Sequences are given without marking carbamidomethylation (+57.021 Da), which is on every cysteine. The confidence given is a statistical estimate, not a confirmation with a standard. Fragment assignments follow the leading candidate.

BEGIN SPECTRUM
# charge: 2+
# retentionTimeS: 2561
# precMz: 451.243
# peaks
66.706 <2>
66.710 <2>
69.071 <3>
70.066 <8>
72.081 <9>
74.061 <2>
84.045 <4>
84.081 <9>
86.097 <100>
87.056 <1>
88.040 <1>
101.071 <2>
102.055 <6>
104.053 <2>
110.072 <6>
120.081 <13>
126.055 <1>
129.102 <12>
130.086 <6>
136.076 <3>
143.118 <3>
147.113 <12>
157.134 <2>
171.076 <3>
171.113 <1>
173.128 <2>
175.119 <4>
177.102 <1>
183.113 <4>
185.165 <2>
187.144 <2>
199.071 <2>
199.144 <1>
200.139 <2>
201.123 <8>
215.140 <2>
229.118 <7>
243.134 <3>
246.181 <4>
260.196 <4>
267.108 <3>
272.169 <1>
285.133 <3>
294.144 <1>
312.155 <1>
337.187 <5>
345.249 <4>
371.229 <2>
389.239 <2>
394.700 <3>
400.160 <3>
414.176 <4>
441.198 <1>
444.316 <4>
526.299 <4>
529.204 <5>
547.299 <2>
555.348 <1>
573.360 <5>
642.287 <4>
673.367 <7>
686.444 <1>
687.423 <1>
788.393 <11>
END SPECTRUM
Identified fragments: [(84.045, "immonium E-H2O"), (84.081, "immonium K-NH3"), (86.097, "immonium L/I"), (88.040, "immonium D"), (102.055, "immonium E"), (110.072, "immonium H"), (120.081, "immonium F"), (129.102, "y1-H2O"), (130.086, "y1-NH3"), (147.113, "y1"), (201.123, "a2"), (215.140, "internal EL-CO"), (229.118, "b2"), (243.134, "internal EL"), (260.196, "y2"), (267.108, "internal HE"), (285.133, "internal FH"), (337.187, "y5++"), (371.229, "y3-H2O"), (389.239, "y3"), (394.700, "y6++"), (400.160, "internal DFH"), (414.176, "internal FHE"), (526.299, "y4"), (529.204, "internal DFHE"), (642.287, "b5"), (673.367, "y5"), (788.393, "y6")]
Candidate: IDFHELK
ID confidence: 0.99
Formula: C42H64N10O12
Theoretical neutral mass: 900.4705 Da
Intensity explained: 73%
Bonds covered: 6 of 6
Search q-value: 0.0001
Precursor neutral mass: 900.471 Da
Another precursor seems to contribute: ESLEVVVK [z=2] - y2 246.181, y3 345.249, y4 444.316, y5 573.360, y6 686.444

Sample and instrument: The sample under study is from Giardia lamblia ATCC 50803. Conditions of this sample: material: trophozoite cells; medium: TYI-S-33; strain: WB-C6; genotype: parental, metronidazole sensitive. Protease used: trypsin. Note that the data were acquired on Q Exactive Plus with HCD fragmentation.